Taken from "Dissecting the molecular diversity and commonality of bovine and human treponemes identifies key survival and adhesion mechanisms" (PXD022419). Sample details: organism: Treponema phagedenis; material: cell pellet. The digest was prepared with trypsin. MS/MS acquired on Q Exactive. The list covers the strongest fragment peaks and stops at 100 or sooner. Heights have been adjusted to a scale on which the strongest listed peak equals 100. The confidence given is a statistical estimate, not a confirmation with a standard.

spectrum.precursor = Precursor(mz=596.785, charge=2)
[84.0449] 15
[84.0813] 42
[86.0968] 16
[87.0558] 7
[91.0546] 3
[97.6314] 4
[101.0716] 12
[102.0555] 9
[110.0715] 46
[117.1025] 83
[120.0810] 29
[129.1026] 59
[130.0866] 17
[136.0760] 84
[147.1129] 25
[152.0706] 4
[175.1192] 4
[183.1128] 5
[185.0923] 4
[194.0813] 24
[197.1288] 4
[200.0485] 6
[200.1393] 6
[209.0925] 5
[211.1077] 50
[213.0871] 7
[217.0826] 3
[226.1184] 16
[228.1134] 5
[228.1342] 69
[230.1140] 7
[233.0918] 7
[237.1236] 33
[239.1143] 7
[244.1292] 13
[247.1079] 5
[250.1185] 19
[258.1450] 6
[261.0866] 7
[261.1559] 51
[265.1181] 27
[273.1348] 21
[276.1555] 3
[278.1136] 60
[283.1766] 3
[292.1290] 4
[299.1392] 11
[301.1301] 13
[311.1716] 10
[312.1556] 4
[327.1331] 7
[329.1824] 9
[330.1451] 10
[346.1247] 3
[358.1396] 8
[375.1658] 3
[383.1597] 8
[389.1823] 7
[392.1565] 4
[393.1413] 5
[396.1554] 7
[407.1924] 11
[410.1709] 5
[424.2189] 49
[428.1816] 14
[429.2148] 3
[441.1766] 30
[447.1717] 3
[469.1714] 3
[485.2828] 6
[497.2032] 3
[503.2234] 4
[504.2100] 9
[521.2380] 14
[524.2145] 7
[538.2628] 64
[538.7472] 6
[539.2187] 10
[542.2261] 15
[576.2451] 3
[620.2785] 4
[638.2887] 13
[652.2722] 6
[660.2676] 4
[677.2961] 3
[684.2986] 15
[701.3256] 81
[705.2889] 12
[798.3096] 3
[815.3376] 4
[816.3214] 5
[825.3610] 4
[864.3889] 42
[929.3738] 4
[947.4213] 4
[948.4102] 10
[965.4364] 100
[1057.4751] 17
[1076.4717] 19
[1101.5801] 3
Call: VQTYYNYNK
Chance of being right: 99%
Formula: C55H77N13O17
Calculated mass: 1191.5560 Da
Cleavages seen: 7 of 8
From protein: Cof-like hydrolase (FUT82_11570, A0A0B7GVP6)
Stretches of unproven order: V1-Q2
Labelled peaks: 84.0449 (immonium Q-NH3), 84.0813 (immonium K-NH3), 87.0558 (immonium N), 101.0716 (immonium Q), 129.1026 (y1-H2O), 130.0866 (y1-NH3), 136.0760 (immonium Y), 147.1129 (y1), 200.1393 (a2), 211.1077 (b2-NH3), 228.1342 (b2), 230.1140 (int. QT), 237.1236 (int. TY-CO), 244.1292 (y2-NH3), 247.1079 (int. TY-H2O), 250.1185 (int. YN-CO), 261.1559 (y2), 265.1181 (int. TY), 278.1136 (int. YN), 299.1392 (int. YY-CO), 311.1716 (b3-H2O), 312.1556 (b3-NH3), 327.1331 (int. YY), 329.1824 (b3), 392.1565 (int. NYN), 407.1924 (y3-NH3), 410.1709 (int. TYY-H2O), 424.2189 (y3), 428.1816 (int. TYY), 441.1766 (int. YYN), 521.2380 (y4-NH3), 538.2628 (y4), 542.2261 (int. TYYN), 638.2887 (b5-NH3), 684.2986 (y5-NH3), 701.3256 (y5), 864.3889 (y6), 947.4213 (y7-H2O), 948.4102 (y7-NH3), 965.4364 (y7), 1076.4717 (y8-NH3)